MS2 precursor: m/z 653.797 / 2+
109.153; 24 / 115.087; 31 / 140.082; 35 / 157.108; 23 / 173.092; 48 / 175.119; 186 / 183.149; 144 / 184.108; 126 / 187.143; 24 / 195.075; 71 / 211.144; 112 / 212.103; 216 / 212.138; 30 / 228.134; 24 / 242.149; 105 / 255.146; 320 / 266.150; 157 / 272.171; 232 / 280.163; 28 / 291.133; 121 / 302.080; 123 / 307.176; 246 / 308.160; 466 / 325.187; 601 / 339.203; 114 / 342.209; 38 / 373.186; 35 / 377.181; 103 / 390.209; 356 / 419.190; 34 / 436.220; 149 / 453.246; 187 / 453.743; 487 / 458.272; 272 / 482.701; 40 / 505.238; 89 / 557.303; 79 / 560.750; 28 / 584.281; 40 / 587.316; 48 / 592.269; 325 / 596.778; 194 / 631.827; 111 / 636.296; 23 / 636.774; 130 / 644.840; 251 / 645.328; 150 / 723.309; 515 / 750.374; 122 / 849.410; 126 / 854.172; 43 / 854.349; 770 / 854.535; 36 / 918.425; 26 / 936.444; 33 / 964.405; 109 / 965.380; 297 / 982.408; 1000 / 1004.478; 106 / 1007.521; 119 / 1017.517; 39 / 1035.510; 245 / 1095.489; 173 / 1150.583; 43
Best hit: NPIQMMSDSGAR
Reliability: secure
Could also be: nothing close
Modified residues: none | Molecular formula: C51H87N17O19S2 | Matched intensity: 63% | Cleavages seen: 9 of 11 | Observed mass: 1305.579 Da | Residues whose order the peaks leave open: S9-A11
Fragment matches:
175.119,y1
390.209,y4
505.238,y5
592.269,y6
723.309,y7
854.349,y8
982.408,y9
1095.489,y10
596.778,y11^2
212.103,b2
325.187,b3
453.246,b4
584.281,b5
157.108,y1-18
373.186,y4-17
964.405,y9-18
965.380,y9-17
482.701,y9-18^2
195.075,b2-17
307.176,b3-18
308.160,b3-17
436.220,b4-17
184.108,a2
183.149,int(PI-28)
211.144,int(PI)
242.149,int(IQ)
339.203,int(PIQ)

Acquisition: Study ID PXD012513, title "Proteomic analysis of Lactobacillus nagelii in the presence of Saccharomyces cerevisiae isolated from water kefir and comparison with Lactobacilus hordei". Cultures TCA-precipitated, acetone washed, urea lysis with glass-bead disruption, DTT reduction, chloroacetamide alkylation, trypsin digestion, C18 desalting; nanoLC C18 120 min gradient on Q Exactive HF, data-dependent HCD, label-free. Sample details: organism: Liquorilactobacillus hordei; strain: TMW 1.1822; material: whole culture cells; treatment: none (single culture); time: 10 hour; medium: water kefir medium. The sample was digested using trypsin. Fragment spectra were generated by HCD and measured on Q Exactive HF.